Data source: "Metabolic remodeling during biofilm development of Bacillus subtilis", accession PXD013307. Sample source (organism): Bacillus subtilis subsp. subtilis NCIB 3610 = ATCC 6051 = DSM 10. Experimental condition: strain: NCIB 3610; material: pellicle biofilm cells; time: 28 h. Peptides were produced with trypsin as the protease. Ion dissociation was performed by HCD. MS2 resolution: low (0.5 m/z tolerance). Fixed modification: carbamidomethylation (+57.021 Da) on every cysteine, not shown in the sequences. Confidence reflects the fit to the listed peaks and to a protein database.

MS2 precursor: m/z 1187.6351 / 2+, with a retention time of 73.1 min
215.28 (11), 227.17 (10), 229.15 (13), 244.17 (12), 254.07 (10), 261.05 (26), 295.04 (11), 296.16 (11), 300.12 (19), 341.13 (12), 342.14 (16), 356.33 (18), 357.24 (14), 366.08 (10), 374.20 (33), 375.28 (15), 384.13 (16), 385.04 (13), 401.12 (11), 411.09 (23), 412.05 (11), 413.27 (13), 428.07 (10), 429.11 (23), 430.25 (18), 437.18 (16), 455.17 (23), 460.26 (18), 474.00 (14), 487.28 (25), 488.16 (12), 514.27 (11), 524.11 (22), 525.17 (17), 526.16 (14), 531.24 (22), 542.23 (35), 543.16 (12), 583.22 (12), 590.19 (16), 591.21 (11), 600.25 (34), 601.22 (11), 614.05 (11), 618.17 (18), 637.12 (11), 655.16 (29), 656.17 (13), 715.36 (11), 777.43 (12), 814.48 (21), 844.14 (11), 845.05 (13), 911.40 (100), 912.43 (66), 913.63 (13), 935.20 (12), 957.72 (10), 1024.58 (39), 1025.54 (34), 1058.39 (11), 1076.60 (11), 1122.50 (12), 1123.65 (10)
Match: EIADLLIDQIEFCDVLILNK (confidence 90%)
Elemental formula: C107H176N24O34S
Calculated monoisotopic mass: 2373.2502 Da
Mass error: +2.3 ppm
Bond coverage: 8 of 19
Species: Bacillus subtilis
Neutral mass: 2373.256 Da
Ions assigned:
- y(2), 261.05
- y(3), 374.20
- y(4), 487.28
- y(5), 600.25
- y(7), 814.48
- b(4), 429.11
- b(5), 542.23
- b(6), 655.16
- b(4)-H2O, 411.09
- a(4), 401.12
- a(5), 514.27
- b(5)+i, 543.16
- y(5)+i, 601.22
- b(6)+i, 656.17